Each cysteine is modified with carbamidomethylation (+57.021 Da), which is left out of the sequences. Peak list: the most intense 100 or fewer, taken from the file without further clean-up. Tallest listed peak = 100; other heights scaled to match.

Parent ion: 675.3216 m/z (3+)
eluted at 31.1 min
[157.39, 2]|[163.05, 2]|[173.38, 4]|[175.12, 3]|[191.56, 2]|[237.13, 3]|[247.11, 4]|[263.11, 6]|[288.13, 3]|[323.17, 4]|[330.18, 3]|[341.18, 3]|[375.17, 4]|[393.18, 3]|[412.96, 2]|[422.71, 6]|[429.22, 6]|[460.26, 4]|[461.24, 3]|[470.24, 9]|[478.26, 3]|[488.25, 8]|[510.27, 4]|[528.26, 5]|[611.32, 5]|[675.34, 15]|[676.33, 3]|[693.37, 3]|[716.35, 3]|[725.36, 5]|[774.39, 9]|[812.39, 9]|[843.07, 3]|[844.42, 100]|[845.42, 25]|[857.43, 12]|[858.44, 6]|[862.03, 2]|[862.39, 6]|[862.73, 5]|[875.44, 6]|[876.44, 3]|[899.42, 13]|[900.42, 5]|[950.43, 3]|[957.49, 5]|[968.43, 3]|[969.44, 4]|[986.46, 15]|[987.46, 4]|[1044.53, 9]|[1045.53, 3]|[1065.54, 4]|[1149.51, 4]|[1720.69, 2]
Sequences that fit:
1. HNLYFVTYSSSNTSTFR (99%)
Calculated monoisotopic mass: 2022.9436 Da | Mass error: -0.3 ppm | Matched intensity: 29% | Cleavages seen: 9 of 16 | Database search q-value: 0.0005 | Protein match: Uncharacterized protein (FEAC_24340, A0A0D8FRA0) | Location: 656-672 | Precursor neutral mass: 2022.943 Da
Peaks accounted for:
175.12 → y1+
510.27 → y4+
725.36 → y6+
812.39 → y7+
899.42 → y8+
986.46 → y9+
1149.51 → y10+
528.26 → b4+
774.39 → b6+
875.44 → b7+
968.43 → y9-H2O+
969.44 → y9-NH3+
857.43 → b7-H2O+
429.22 → b7-H2O++
858.44 → b7-H2O+ M+1
900.42 → y8+ M+1
987.46 → y9+ M+1

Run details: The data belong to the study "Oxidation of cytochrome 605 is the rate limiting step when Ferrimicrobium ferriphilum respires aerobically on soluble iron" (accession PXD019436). The biological source of the sample is Ferrimicrobium acidiphilum DSM 19497. Enzyme: trypsin. For these measurements the instrument was Orbitrap Fusion and fragmentation was done by HCD.